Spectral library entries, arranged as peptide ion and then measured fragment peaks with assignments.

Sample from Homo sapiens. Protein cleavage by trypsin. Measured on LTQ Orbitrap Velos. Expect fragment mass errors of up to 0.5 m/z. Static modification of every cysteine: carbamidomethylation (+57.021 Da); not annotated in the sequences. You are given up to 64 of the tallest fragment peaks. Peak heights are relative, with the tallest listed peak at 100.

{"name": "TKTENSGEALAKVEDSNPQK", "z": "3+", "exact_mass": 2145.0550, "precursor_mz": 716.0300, "mzs": [230.16,313.32,372.30,483.28,558.80,573.23,574.38,584.39,585.57,594.83,596.33,603.24,648.87,650.44,656.51,657.54,662.66,663.50,665.54,670.84,680.86,682.06,682.73,684.44,688.19,689.12,698.48,701.35,704.22,706.44,707.24,743.74,778.32,779.06,787.45,817.27,818.34,836.18,843.76,844.46,888.13,899.69,908.59,916.40,917.31,941.13,947.93,949.26,950.20,951.07,954.26,959.09,960.11,1000.59,1001.56,1009.92,1013.37,1031.36,1044.47,1047.67,1102.32,1103.43,1182.57,1344.57], "intensities": [5,3,5,12,3,25,8,3,4,3,20,12,2,6,6,2,7,3,8,3,7,2,2,5,8,2,10,8,12,7,5,3,6,4,37,10,5,13,19,3,10,8,17,20,2,5,3,8,19,4,3,100,3,6,3,3,4,8,4,2,8,2,5,4], "assignment": ["b2","","","","","y5","y5 M+1","","","","","","","y12^2","","","","","b13^2","","","","","","y6","y6 M+1","","","","","","","","","","y7","y7 M+1","","y16^2","","b17^2","y17-H2O^2 or y17-NH3^2","y17^2","y8","y8 M+1","","","","y18-H2O^2 or y18-NH3^2","","","y18^2","","b19^2","","","b10-H2O","b10","y9","","b11","b11 M+1","",""]}
Estimated confidence: near certain